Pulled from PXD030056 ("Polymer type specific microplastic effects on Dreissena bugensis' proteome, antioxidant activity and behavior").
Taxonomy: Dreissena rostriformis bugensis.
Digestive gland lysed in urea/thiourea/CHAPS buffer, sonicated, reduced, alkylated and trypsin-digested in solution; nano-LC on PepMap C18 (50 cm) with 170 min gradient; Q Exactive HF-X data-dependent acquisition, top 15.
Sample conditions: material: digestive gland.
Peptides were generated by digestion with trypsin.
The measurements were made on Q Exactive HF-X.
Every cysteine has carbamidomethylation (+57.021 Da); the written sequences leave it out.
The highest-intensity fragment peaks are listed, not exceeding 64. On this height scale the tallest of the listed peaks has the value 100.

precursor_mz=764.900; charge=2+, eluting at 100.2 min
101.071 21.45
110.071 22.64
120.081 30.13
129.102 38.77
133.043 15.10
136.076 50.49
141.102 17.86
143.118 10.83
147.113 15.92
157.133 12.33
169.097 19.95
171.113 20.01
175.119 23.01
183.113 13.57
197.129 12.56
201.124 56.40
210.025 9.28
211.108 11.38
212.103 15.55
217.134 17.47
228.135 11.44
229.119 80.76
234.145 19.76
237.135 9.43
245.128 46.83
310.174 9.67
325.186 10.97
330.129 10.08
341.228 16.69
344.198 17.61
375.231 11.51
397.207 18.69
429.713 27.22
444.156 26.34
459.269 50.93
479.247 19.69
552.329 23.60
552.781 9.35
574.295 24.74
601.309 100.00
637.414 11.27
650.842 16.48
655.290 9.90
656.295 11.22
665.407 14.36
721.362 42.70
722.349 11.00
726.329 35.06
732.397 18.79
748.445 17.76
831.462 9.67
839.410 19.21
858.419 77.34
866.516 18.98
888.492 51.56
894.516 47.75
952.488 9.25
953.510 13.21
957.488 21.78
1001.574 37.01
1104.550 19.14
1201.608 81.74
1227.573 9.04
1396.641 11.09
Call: EVVPFVHFN[Deamidated]GAVGR (prob. 99%)
Modifications: deamidation on N9; Chemical formula: C71H105N19O19; Matched intensity: 55%; Cleavages seen: 9 of 13; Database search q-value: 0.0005; Source protein: Large ribosomal subunit protein uL22 (DPMN_110398, A0A9D4KBY9); Precursor neutral mass: 1527.785 Da; Residues the ladder does not order: E1-V2, G10-G13
Annotation:
y1: 175.119
y5: 459.269
y6: 574.295
y7: 721.362
y8: 858.419
y8++: 429.713
y9: 957.488
y9++: 479.247
y10: 1104.550
y10++: 552.781
y11: 1201.608
y11++: 601.309
y12++: 650.842
b2: 229.119
b2-H2O: 211.108
b3-H2O: 310.174
a2: 201.124
internal AV-CO: 143.118
internal AV: 171.113
internal VP: 197.129
internal PF-CO: 217.134
internal GAV: 228.135
internal VH: 237.135
internal PF: 245.128
internal VPF: 344.198
H immonium: 110.071
F immonium: 120.081